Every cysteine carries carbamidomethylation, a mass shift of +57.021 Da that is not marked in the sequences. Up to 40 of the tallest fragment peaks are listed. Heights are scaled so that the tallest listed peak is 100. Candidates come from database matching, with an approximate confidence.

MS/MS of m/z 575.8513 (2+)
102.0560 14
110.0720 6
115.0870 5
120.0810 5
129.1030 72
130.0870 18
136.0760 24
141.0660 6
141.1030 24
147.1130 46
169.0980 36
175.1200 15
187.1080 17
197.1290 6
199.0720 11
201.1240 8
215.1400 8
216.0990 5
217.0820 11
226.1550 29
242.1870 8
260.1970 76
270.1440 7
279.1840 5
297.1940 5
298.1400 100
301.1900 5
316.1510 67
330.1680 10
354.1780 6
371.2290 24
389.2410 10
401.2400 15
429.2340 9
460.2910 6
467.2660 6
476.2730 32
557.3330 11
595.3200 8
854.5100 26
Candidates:
1) APKPAANLQIK | 0.90
Mods: none; Formula: C52H91N15O14; Calculated mass: 1149.6870 Da; Error: +0.9 ppm; Intensity explained: 44%; Bonds covered: 4 of 10
Assigned peaks: y1-H2O+ (129.1030); y1-NH3+ (130.0870); a2+ (141.1030); y1+ (147.1130); b2+ (169.0980); y2-H2O+ (242.1870); y2+ (260.1970); b3-H2O+ (279.1840); b3+ (297.1940); internal PAAN (354.1780); y3-NH3+ (371.2290); internal PAANLQ (595.3200); y8+ (854.5100)

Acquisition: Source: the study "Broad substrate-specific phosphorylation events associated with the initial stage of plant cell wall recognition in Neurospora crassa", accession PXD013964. The sample derives from Neurospora crassa. Conditions of this sample: strain: FGSC 2489; genotype: wild type; medium: Vogel's salts, pre-grown on 2% sucrose; treatment: D-xylose; dose: 2 mM; time: 2 minute. The enzyme used for digestion was trypsin. Note that the instrument was Q Exactive.